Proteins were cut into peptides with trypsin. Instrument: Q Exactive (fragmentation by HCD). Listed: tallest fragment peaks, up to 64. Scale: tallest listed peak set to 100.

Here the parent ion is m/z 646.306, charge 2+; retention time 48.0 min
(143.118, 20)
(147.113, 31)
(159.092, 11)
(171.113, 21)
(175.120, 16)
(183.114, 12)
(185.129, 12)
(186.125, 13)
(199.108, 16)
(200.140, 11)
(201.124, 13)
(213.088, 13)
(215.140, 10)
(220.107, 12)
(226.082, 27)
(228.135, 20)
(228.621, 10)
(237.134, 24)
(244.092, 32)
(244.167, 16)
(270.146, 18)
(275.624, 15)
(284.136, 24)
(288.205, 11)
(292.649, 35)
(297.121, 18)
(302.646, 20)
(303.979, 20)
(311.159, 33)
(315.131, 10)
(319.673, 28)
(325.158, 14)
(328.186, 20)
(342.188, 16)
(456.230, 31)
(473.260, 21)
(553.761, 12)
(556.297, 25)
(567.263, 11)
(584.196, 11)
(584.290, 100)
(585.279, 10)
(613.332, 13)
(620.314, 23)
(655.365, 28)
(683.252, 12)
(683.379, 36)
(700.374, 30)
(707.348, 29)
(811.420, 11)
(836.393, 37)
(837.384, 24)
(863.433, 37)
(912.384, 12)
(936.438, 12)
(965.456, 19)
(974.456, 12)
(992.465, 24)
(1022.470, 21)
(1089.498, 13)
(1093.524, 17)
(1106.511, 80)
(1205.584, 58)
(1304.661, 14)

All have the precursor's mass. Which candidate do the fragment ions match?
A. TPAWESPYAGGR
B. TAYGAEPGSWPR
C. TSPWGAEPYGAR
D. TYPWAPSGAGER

Best fit: A
Compare the matched b and y ions: 9 for A, 1 for B, 1 for C and 1 for D.

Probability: 99%
Peak labels:
175.12 → y1
620.31 → y6
707.35 → y7
836.39 → y8
1022.47 → y9
1093.52 → y10
199.11 → b2
270.15 → b3
456.23 → b4
342.19 → y4-H2O
567.26 → b5-H2O
171.11 → a2
159.09 → immonium W